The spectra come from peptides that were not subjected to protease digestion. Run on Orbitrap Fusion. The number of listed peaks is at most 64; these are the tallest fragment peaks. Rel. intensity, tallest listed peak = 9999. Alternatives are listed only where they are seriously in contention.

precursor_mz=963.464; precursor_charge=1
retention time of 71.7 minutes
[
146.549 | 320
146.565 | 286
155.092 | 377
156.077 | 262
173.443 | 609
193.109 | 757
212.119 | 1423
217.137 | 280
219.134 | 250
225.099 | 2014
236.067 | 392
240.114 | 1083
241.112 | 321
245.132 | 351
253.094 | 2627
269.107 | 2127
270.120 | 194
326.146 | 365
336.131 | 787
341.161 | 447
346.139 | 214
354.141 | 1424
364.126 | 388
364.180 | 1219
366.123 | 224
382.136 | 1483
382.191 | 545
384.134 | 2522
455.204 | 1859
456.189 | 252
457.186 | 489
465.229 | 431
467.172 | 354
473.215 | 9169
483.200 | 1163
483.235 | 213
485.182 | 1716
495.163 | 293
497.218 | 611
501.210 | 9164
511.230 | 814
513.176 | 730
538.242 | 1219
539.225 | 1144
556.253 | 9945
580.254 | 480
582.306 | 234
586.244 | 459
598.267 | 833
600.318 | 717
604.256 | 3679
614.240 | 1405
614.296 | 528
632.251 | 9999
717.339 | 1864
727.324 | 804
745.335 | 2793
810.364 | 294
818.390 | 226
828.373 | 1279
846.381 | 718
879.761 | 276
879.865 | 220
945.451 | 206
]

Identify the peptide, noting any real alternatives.
FTDHMLTV
Confidence in the match: 98%

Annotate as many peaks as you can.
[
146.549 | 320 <n/a>
146.565 | 286 <n/a>
155.092 | 377 <n/a>
156.077 | 262 <n/a>
173.443 | 609 <n/a>
193.109 | 757 <n/a>
212.119 | 1423 <n/a>
217.137 | 280 <n/a>
219.134 | 250 <y2>
225.099 | 2014 <n/a>
236.067 | 392 <n/a>
240.114 | 1083 <n/a>
241.112 | 321 <n/a>
245.132 | 351 <n/a>
253.094 | 2627 <n/a>
269.107 | 2127 <n/a>
270.120 | 194 <n/a>
326.146 | 365 <n/a>
336.131 | 787 <internal TDH-H2O>
341.161 | 447 <n/a>
346.139 | 214 <n/a>
354.141 | 1424 <internal TDH>
364.126 | 388 <n/a>
364.180 | 1219 <n/a>
366.123 | 224 <n/a>
382.136 | 1483 <n/a>
382.191 | 545 <internal HML>
384.134 | 2522 <internal DHM>
455.204 | 1859 <n/a>
456.189 | 252 <n/a>
457.186 | 489 <n/a>
465.229 | 431 <n/a>
467.172 | 354 <n/a>
473.215 | 9169 <a4>
483.200 | 1163 <b4-H2O>
483.235 | 213 <internal HMLT>
485.182 | 1716 <internal TDHM>
495.163 | 293 <n/a>
497.218 | 611 <internal DHML>
501.210 | 9164 <b4>
511.230 | 814 <n/a>
513.176 | 730 <n/a>
538.242 | 1219 <n/a>
539.225 | 1144 <n/a>
556.253 | 9945 <n/a>
580.254 | 480 <n/a>
582.306 | 234 <y5-H2O>
586.244 | 459 <n/a>
598.267 | 833 <n/a>
600.318 | 717 <y5>
604.256 | 3679 <a5>
614.240 | 1405 <b5-H2O>
614.296 | 528 <n/a>
632.251 | 9999 <b5>
717.339 | 1864 <a6>
727.324 | 804 <b6-H2O>
745.335 | 2793 <b6>
810.364 | 294 <n/a>
818.390 | 226 <a7>
828.373 | 1279 <b7-H2O>
846.381 | 718 <b7>
879.761 | 276 <n/a>
879.865 | 220 <n/a>
945.451 | 206 <precursor-H2O>
]

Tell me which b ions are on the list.
b4, b5, b6 and b7.